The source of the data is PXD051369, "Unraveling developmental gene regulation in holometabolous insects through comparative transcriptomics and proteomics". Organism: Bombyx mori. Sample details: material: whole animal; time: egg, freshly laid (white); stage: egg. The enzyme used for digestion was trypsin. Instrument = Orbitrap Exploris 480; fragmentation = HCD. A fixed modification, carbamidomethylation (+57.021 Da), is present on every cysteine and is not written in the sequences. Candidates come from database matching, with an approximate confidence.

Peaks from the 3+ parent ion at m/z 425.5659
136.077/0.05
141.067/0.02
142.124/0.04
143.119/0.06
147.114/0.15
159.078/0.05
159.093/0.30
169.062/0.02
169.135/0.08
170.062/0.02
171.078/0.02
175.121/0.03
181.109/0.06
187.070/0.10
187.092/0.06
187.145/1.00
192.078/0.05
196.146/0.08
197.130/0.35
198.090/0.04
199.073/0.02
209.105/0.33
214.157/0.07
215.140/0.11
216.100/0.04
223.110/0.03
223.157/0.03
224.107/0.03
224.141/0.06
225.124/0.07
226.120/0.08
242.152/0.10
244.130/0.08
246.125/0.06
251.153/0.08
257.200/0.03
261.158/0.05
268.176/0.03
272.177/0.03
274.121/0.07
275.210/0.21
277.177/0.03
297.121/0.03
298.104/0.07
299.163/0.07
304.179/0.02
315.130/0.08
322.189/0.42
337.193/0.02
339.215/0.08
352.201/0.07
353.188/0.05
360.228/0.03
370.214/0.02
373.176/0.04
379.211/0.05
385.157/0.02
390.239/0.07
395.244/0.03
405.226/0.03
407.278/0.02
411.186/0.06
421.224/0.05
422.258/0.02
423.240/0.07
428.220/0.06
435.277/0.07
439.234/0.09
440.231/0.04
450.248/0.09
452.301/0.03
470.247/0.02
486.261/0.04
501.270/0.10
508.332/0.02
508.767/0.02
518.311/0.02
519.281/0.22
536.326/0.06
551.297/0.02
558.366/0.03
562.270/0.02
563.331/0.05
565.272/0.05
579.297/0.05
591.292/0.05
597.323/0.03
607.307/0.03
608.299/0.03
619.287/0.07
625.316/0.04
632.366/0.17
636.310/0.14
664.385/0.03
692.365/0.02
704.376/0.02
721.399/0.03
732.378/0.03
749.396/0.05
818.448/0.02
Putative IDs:
* QIQSWIEN(deam)KK, probability 99%
PTMs: deamidation on N8; Calculated mass: 1273.6667 Da; Precursor mass error: +7.2 ppm; Explained intensity: 26%; Bonds covered: 8 of 9; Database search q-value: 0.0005; Measured neutral mass: 1273.676 Da; Order taken from the database: Q1-I2
Assignments: y1+ (147.114) | y2+ (275.210) | y3+ (390.239) | y4+ (519.281) | y5+ (632.366) | y6+ (818.448) | b2+ (242.152) | b3+ (370.214) | y2-H2O+ (257.200) | y4-H2O+ (501.270) | b2-H2O+ (224.141) | b2-NH3+ (225.124) | b3-H2O+ (352.201) | b3-NH3+ (353.188) | b4-H2O+ (439.234) | b5-H2O+ (625.316) | a2+ (214.157) | int. EN(deam)K (373.176) | int. IEN(deam)K (486.261) | immonium W (159.093)